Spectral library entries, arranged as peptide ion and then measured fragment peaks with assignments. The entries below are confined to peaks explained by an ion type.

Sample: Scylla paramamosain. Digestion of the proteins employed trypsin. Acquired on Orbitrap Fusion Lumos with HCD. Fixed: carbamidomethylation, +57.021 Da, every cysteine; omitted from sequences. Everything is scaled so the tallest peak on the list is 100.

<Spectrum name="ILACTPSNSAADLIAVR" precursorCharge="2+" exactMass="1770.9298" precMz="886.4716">
<mz_array>133.043 158.092 167.081 171.113 175.119 185.092 185.128 199.180 201.123 227.175 229.118 298.213 345.224 571.392 757.457 828.493 915.525 1029.568 1116.600 1213.653 1314.699</mz_array>
<intensity_array>12 14 11 13 82 16 11 50 23 57 14 14 13 64 13 17 17 15 24 100 13</intensity_array>
<ann>"imm C(cam)" "y1-NH3" "int. PS-H2O" "int. AV" "y1" "int. PS" "int. LA" "a2" "int. DL-CO" "b2" "int. DL" "b3" "y3" "y5" "y7" "y8" "y9" "y10" "y11" "y12" "y13"</ann>
</Spectrum>
Estimated probability: 0.99

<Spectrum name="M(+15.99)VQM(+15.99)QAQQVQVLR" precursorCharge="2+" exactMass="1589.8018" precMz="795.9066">
<mz_array>101.071 175.119 183.113 219.116 228.134 247.111 276.101 288.203 311.171 375.169 387.271 515.330 614.398 742.457 853.490 870.515 941.552 1052.586 1069.611 1152.648 1280.706</mz_array>
<intensity_array>39 100 21 83 25 20 25 32 36 35 24 34 37 38 21 71 74 34 66 71 46</intensity_array>
<ann>"imm Q" "y1" "b2-CH4SO" "a2" "int. VQ" "b2" "int. QM(+15.99)" "y2" "b3-CH4SO" "b3" "y3" "y4" "y5" "y6" "y7-NH3" "y7" "y8" "y9-NH3" "y9" "y10-CH4SO" "y11-CH4SO"</ann>
</Spectrum>
Estimated probability: 0.99

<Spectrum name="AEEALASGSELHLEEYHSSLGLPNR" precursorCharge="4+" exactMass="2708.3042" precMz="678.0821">
<mz_array>102.055 110.071 136.076 157.134 173.092 175.119 183.076 185.128 201.087 223.155 251.150 259.093 296.161 312.119 314.171 330.130 369.189 380.193 386.215 401.167 490.767 509.236 556.320 669.404 756.436 757.883 826.410 843.468 980.528 1143.591 1272.635 1401.677 1514.761 1651.820</mz_array>
<intensity_array>25 64 9 23 85 13 8 20 100 12 21 9 9 10 7 32 23 8 30 11 8 8 34 19 40 8 16 79 26 17 16 29 21 7</intensity_array>
<ann>"imm E" "imm H" "imm Y" "int. AL-CO" "a2" "y1" "b2-H2O" "int. AL" "b2" "int. LH-CO" "int. LH" "int. EE" "int. EAL-H2O" "b3-H2O" "int. EAL" "b3" "y3-NH3" "int. ELH" "y3" "b4" "y9²⁺" "int. HLEE" "y5" "y6" "y7" "y13²⁺" "y14²⁺" "y8" "y9" "y10" "y11" "y12" "y13" "y14"</ann>
</Spectrum>
Estimated probability: 0.99